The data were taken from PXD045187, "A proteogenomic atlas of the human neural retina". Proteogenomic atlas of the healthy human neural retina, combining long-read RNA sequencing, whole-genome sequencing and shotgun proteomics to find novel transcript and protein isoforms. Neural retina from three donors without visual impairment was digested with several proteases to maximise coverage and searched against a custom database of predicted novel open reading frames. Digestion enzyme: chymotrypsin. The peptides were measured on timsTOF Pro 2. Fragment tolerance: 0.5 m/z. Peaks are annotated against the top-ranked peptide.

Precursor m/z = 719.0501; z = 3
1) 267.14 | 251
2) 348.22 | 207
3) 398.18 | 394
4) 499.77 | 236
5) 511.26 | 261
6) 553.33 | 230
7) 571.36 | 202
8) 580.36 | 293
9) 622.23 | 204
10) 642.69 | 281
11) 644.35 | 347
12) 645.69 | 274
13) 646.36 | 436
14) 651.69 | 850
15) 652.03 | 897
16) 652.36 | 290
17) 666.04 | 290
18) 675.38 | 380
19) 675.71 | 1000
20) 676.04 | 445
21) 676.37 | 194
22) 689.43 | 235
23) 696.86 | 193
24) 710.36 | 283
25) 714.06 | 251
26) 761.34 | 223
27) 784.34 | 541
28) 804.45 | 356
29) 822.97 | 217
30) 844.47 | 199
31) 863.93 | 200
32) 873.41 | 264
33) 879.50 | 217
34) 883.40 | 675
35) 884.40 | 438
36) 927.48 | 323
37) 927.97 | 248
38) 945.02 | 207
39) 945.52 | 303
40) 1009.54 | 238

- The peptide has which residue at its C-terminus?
  Leucine or isoleucine, i.e. L/I.

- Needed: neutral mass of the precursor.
  2154.128 Da, where the mass equals 3 times (m/z − 1.00728).

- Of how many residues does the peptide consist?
  A total of 20 residues.

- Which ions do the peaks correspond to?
  267.14 (b2), 398.18 (b3), 511.26 (b4), 571.36 (y11-H2O(2+)), 580.36 (y11(2+)), 622.23 (b5-H2O), 652.03 (b18(3+)), 675.71 (b19(3+)), 689.43 (y7), 784.34 (b7), 804.45 (y8), 822.97 (y16(2+)), 879.50 (y17(2+)), 883.40 (b8), 884.40 (b8 13C), 927.48 (b17(2+)), 945.52 (y18(2+)), 1009.54 (y19(2+))

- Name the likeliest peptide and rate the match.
  HEMIESGVINLKDATSKVAL
Confidence: almost certain

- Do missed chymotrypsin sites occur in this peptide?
  Total missed: 1 (after L11).

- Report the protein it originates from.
  ATP synthase F(1) complex subunit beta, mitochondrial (ATP5F1B, P06576), residues 248 to 267.

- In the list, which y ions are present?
  y7, y8, y11, y16, y17, y18 and y19.

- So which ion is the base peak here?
  Ion b19(3+) is the peak at m/z 675.71: the first 19 residues (HEMIESGVINLKDATSKVA), charge 3+.